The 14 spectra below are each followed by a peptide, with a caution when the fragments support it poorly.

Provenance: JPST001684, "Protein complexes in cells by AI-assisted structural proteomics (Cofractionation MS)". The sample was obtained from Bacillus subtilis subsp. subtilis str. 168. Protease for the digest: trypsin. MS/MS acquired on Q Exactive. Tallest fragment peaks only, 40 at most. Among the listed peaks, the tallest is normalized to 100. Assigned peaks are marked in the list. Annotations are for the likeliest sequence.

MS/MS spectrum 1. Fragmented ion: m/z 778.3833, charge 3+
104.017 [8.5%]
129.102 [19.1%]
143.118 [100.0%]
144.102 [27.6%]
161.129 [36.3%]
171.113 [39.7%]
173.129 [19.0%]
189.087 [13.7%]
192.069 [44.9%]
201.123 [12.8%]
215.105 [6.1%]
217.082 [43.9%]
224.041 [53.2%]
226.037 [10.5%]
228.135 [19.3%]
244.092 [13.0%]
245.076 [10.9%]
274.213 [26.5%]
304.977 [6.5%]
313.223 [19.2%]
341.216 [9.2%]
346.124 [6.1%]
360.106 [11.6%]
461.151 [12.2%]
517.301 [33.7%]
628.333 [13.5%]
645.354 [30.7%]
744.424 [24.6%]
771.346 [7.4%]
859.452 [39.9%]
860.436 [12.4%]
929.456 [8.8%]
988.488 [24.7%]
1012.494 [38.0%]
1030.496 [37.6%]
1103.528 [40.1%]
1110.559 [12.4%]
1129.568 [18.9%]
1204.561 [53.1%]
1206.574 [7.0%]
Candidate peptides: none found
Observed mass: 2332.128 Da

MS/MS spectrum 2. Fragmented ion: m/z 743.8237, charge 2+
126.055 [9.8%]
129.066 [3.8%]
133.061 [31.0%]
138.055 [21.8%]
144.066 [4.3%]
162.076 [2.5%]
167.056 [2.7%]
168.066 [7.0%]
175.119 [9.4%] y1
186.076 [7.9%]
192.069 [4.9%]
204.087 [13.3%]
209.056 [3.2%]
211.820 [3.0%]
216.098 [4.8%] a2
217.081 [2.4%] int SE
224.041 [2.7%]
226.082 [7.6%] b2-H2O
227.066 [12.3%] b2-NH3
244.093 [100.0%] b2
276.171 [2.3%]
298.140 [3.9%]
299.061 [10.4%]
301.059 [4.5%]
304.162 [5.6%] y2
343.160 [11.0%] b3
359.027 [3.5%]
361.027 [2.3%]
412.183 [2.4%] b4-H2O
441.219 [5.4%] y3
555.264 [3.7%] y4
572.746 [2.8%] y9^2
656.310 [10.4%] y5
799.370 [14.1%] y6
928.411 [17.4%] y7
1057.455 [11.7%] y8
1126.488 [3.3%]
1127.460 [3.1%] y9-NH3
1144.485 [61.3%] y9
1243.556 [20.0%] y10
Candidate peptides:
1. DQVSEEE[Methyl]TNHER (prob. 0.90)
Mods: methylation on E7
Chemical formula: C58H91N19O27
Error: -0.2 ppm
Observed mass: 1485.633 Da

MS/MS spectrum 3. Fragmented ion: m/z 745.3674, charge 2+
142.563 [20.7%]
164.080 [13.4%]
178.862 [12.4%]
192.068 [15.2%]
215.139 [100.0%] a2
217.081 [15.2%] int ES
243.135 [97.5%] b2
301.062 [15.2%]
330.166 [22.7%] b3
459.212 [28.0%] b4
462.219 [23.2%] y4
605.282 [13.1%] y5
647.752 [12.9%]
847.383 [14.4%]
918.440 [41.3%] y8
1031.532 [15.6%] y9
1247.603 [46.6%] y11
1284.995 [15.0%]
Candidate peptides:
1. IESEIAELE[Methyl]GEEK (prob. 0.80)
2. IESEIAE[Methyl]LEGEEK (prob. 0.05)
Localization is not certain.
Observed mass: 1488.720 Da

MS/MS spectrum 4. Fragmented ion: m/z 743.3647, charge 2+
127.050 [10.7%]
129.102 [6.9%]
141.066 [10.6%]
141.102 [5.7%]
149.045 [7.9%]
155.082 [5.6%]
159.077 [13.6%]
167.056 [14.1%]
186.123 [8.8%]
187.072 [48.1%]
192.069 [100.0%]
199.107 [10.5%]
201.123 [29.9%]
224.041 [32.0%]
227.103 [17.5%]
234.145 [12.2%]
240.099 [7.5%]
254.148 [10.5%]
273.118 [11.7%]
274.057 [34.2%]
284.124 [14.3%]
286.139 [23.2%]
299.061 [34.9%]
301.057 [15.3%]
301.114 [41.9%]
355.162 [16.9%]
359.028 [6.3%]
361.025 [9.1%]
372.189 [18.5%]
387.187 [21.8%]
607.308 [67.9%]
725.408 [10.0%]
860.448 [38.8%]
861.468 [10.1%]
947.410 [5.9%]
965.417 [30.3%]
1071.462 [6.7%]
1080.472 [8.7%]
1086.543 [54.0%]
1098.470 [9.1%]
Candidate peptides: unassigned
Observed mass: 1484.715 Da

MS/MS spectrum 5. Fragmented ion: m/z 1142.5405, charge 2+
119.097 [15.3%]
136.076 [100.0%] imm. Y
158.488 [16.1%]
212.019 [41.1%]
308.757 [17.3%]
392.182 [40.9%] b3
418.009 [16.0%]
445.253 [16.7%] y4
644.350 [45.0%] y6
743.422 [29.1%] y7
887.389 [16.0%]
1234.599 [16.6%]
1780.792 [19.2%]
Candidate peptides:
1. IDYLTADEEDNYVVAQANAR[Methyl] (prob. 0.35)
Observed mass: 2283.066 Da

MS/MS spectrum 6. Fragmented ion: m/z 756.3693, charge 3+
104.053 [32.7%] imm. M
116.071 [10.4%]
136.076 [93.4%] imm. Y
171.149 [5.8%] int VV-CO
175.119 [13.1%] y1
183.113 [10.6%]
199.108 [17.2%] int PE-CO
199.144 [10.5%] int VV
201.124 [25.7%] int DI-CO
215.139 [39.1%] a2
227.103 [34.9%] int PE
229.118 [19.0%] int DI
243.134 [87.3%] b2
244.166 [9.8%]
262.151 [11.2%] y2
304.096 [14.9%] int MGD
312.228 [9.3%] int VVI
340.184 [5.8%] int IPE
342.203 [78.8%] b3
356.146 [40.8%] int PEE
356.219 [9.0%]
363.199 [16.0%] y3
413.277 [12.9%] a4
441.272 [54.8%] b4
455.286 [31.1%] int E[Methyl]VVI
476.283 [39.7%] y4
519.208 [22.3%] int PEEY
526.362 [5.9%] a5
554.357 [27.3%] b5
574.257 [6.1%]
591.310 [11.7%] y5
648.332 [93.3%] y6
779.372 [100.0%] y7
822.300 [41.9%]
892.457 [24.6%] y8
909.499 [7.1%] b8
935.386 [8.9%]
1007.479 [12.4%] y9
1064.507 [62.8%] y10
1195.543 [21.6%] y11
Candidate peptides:
1. VE[Methyl]VVIPEEYMGDIMGDITSR (prob. 0.85)
Mods: methylation on E2
Chemical formula: C98H159N23O34S2
Error: -0.0 ppm
Observed mass: 2266.086 Da

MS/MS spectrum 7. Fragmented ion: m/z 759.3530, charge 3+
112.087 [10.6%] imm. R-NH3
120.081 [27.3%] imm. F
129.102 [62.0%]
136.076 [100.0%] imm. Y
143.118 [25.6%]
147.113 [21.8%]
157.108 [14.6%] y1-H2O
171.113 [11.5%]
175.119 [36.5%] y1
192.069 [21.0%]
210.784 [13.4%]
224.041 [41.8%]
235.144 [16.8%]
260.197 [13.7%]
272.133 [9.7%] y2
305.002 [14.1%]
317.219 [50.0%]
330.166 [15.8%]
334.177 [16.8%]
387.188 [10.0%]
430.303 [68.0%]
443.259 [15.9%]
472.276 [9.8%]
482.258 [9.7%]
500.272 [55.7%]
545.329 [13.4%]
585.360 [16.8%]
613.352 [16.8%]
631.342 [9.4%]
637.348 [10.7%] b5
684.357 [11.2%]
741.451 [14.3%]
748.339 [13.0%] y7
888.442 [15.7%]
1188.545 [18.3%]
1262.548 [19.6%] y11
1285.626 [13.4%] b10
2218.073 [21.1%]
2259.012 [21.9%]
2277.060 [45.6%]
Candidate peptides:
1. RYGFIYVDRDNEGNGTFN[Ammonia-loss]R (prob. 0.20)
2. RYGFIYVDRDNEGN[Ammonia-loss]GTFNR (prob. 0.15)
Localization is not certain.
Observed mass: 2275.037 Da

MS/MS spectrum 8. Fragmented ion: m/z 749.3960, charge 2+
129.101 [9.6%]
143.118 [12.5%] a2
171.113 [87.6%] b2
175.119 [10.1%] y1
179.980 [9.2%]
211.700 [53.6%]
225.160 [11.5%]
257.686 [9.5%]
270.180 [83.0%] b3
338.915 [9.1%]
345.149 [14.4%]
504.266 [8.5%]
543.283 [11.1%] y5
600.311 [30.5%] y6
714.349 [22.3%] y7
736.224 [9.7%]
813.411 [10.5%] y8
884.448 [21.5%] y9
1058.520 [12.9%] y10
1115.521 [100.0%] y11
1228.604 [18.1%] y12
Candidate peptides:
1. VAVLGC[+71.0371]AVNGPGE[+14.0157]AR (prob. 0.35)
Observed mass: 1496.777 Da

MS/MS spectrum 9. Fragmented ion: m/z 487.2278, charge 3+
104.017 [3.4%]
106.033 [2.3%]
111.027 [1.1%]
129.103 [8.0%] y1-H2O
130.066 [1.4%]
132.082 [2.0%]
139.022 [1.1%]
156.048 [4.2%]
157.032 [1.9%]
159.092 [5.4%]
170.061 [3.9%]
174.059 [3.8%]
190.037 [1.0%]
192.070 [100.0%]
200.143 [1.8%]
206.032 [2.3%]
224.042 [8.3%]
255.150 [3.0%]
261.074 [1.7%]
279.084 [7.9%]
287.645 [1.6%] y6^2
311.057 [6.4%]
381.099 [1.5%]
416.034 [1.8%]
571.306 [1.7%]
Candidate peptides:
1. GGEFHAVMGPN[Deamidated]GTGK (prob. 0.35)
Observed mass: 1458.662 Da

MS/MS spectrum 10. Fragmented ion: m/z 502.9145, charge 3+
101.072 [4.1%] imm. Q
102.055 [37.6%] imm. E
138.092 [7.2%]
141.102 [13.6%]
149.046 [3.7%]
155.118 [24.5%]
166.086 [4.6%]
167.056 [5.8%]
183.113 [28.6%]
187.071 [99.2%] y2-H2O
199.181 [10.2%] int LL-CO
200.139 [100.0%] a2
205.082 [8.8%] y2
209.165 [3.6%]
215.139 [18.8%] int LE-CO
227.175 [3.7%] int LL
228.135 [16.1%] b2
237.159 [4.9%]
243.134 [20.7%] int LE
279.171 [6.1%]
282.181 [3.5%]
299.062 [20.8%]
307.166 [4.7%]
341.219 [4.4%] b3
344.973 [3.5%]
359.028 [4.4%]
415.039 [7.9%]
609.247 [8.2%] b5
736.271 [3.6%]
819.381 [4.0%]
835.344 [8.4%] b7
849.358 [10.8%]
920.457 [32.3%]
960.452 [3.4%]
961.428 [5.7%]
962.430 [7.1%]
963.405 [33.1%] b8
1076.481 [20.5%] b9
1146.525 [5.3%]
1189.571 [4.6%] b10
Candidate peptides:
1. NLLEDPEQLLLEG, carrying an aluminium ion in place of three protons (+23.958 Da) at an undetermined site (prob. 0.90)
Observed mass: 1505.722 Da

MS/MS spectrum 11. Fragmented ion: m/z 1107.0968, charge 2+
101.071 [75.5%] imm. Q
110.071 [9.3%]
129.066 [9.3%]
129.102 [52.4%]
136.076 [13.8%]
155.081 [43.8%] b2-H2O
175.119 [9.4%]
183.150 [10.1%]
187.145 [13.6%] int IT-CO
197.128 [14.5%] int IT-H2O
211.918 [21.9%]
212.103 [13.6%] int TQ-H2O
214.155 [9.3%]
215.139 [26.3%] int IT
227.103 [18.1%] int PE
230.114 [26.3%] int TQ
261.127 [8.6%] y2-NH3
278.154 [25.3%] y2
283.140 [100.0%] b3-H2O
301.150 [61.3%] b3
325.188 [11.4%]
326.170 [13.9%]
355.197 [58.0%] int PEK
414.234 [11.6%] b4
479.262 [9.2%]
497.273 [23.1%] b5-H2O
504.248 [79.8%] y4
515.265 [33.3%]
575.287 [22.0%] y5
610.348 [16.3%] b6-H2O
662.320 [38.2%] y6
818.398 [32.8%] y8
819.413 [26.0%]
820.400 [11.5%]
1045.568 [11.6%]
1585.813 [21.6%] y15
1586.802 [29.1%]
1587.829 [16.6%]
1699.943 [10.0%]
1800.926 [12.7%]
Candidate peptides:
1. ATQITLNN[Deamidated]ALQLIGVSAPEKM (prob. 0.40)
2. ATQITLNNALQ[Deamidated]LIGVSAPEKM (prob. 0.25)
3. ATQITLN[Deamidated]NALQLIGVSAPEKM (prob. 0.20)
Localization is not certain.
Observed mass: 2212.179 Da

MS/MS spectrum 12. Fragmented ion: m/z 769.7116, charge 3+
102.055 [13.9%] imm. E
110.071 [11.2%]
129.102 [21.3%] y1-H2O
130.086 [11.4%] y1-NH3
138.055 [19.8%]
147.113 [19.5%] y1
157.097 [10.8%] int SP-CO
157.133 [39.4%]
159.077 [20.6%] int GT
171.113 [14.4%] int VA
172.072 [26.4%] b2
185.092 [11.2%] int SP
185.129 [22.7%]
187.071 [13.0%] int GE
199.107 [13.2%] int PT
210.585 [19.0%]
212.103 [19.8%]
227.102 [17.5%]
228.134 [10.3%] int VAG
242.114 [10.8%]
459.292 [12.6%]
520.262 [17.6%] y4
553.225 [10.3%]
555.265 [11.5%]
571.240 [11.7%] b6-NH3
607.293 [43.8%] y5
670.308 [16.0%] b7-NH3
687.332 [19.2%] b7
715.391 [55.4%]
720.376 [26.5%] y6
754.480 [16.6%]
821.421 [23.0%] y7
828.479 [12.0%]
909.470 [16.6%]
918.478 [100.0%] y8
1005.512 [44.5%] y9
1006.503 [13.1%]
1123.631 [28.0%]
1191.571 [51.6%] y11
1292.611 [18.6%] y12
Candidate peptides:
1. NGTDSLVVAGTTGESPTLSTE[Methyl]EK (prob. 0.45)
2. NGTDSLVVAGTTGESPTLSTEE[Methyl]K (prob. 0.45)
Localization is not certain.
Observed mass: 2306.113 Da

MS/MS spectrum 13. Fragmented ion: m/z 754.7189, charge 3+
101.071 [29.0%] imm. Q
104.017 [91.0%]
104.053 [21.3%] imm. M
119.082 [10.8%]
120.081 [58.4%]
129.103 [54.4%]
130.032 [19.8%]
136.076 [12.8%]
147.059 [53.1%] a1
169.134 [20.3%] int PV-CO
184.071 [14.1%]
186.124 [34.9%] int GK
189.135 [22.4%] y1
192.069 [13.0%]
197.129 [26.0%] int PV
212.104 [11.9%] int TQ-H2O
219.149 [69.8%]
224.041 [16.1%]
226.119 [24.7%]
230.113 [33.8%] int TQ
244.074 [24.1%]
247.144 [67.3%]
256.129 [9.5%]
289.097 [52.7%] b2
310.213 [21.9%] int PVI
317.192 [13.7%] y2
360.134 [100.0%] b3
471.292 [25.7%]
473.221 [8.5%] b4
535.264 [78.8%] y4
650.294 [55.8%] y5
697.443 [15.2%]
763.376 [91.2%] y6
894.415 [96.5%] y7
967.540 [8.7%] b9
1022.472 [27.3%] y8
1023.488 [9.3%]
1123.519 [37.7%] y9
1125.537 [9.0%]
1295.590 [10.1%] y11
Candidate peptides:
1. C[+71.0371]NALGKPVITATQMLDSMQR[+14.0157] (prob. 0.40)
Observed mass: 2261.135 Da

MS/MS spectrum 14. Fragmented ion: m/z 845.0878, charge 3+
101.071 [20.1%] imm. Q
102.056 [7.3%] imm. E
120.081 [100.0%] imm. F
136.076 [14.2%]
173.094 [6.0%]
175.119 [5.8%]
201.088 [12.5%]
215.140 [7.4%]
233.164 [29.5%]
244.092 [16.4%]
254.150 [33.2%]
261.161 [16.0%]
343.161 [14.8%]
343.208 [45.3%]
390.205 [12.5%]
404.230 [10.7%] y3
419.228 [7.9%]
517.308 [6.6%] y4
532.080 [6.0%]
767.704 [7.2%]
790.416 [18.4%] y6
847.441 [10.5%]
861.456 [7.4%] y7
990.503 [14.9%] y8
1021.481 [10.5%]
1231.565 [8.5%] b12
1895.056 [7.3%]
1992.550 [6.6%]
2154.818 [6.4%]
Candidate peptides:
1. GGTEVHFGEFGIQALEASWITNR[Methyl] (prob. 0.20)
2. GGTEVHFGEFGIQALE[Methyl]ASWITNR (prob. 0.05)
Localization is not certain.
Observed mass: 2532.242 Da